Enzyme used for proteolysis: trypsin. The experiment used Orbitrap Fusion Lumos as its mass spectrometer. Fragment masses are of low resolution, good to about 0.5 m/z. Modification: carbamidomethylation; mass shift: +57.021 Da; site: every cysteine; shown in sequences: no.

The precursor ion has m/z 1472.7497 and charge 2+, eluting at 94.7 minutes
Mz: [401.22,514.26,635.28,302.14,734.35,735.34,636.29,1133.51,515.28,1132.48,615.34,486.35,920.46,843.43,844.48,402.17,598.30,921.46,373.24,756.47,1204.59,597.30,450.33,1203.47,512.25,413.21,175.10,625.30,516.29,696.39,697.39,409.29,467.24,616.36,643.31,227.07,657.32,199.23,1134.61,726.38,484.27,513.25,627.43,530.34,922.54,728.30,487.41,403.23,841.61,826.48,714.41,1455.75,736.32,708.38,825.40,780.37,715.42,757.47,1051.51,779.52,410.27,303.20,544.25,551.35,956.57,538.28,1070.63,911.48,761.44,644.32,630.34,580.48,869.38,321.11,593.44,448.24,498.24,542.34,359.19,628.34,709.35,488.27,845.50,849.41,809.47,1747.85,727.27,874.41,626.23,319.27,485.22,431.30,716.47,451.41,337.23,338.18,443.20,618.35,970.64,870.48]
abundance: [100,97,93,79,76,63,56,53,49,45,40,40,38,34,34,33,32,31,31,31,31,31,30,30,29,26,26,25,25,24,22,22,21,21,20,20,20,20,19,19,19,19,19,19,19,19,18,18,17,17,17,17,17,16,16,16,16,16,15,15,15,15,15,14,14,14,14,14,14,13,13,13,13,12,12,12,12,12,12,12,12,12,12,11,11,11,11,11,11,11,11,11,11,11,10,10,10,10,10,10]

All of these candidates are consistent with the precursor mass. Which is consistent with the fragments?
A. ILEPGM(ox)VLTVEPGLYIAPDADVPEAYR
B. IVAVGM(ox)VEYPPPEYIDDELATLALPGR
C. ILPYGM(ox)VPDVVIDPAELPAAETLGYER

Answer: A

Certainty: very strong, 99%
Ion assignments: 175.10 is y1; 199.23 is a2; 227.07 is b2; 321.11 is y2-NH3; 338.18 is y2 or b3-H2O; 409.29 is y3; 538.28 is y4; 635.28 is y5; 657.32 is b6; 728.30 is a7; 734.35 is y6; 756.47 is b7; 757.47 is b7 M+1; 825.40 is y15^2; 849.41 is y7; 869.38 is b8; 920.46 is y8; 970.64 is b9; 1051.51 is b10-H2O; 1132.48 is y10; 1203.47 is y11